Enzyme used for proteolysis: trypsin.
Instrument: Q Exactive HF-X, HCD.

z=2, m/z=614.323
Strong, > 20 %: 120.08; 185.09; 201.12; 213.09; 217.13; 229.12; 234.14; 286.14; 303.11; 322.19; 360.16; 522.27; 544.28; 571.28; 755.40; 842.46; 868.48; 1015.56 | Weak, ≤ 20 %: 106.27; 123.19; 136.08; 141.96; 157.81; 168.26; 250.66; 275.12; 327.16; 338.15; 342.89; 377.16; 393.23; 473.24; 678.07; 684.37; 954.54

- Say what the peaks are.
  y2 +SK = 234.14, y5 +HAE = 571.28, y6 +I = 684.37, y7 +A = 755.40, y8 +I = 868.48, y9 +F = 1015.56, b2 +DP = 213.09, b3 +F = 360.16, b4 +I = 473.24, b5 +A = 544.28, a2 = 185.09, int AIH = 322.19, int HAE = 338.15, int AIHA = 393.23, imm(F) = 120.08

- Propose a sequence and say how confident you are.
  DPFIAIHAESK, probability 0.99

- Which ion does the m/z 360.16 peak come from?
  It is b3 at m/z 360.16: the first 3 residues (DPF), charge 1+.

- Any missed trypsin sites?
  Zero.